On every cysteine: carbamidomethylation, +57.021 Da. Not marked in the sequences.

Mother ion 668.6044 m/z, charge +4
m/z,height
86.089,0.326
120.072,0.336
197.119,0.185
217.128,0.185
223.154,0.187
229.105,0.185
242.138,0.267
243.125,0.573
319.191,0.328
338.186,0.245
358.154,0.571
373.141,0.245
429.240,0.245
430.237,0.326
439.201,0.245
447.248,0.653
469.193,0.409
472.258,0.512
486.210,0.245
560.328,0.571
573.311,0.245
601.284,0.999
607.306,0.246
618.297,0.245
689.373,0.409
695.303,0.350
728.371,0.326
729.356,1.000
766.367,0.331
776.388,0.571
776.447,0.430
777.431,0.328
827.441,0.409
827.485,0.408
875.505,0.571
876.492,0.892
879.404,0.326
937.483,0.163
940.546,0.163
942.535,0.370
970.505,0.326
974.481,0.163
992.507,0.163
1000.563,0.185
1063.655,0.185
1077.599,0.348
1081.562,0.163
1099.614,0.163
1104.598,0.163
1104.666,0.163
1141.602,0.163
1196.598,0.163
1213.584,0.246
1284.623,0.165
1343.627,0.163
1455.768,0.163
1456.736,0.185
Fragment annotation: 447.248 [y4], 689.373 [y6], 472.258 [b4], 601.284 [b5], 729.356 [b6], 970.505 [b8], 1213.584 [b10], 607.306 [b10^2], 728.371 [b12^2], 429.240 [y4-H2O], 430.237 [y4-NH3], 776.388 [b13-NH3^2]
Proposed sequence: SRDLEQQLQDELLEVVSELQTAK
Match probability: 90%
Next best: none
Mods: none; Formula: C113H191N31O43; Mass error: +6.5 ppm; Intensity explained: 31%; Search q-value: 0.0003; Residues the ladder does not order: S1-L4, Q7-L8, Q9-D10, E11-L12, L13-S17, E18-L19, Q20-K23

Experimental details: The sample was sourced from Homo sapiens. The sample: strain: 414C2 induced pluripotent stem cell line; material: cells. Proteolytic enzyme: trypsin. Instrument = TripleTOF 5600.